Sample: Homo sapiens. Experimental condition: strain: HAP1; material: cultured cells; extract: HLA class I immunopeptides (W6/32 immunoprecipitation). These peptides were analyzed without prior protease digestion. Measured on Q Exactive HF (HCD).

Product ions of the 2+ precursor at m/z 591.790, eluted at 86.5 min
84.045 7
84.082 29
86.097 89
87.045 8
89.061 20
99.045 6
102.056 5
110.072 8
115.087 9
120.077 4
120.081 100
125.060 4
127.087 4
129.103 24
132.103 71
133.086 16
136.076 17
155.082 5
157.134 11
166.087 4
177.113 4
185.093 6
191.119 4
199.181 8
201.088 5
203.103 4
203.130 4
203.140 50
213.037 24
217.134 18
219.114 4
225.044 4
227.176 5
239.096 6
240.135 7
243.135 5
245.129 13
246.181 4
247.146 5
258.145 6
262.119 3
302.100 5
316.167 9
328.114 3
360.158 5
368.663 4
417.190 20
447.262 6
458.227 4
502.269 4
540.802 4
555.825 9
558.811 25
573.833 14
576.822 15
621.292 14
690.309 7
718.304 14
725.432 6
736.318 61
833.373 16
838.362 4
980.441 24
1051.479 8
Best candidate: KEEYADPFAL
P(correct): 99%
Other contenders: none close
Modified residues: none; Chemical formula: C55H79N11O18; Explained intensity: 66%; Bonds covered: 6 of 9; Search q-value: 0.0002; Taxon: Homo sapiens; Neutral mass: 1181.565 Da; Order not shown by the fragments: K1-E2, E3-A5
Matched peaks:
84.045	imm E-H2O
84.082	imm K-NH3
86.097	imm L/I
102.056	imm E
120.081	imm F
132.103	y1
136.076	imm Y
191.119	int(FA-CO)
203.140	y2
217.134	int(PF-CO)
219.114	int(FA)
240.135	b2-H2O
245.129	int(PF)
258.145	b2
316.167	int(PFA)
360.158	int(DPF)
368.663	b6++
417.190	b7++
447.262	y4
621.292	b5
718.304	b6-H2O
736.318	b6
833.373	b7
980.441	b8
1051.479	b9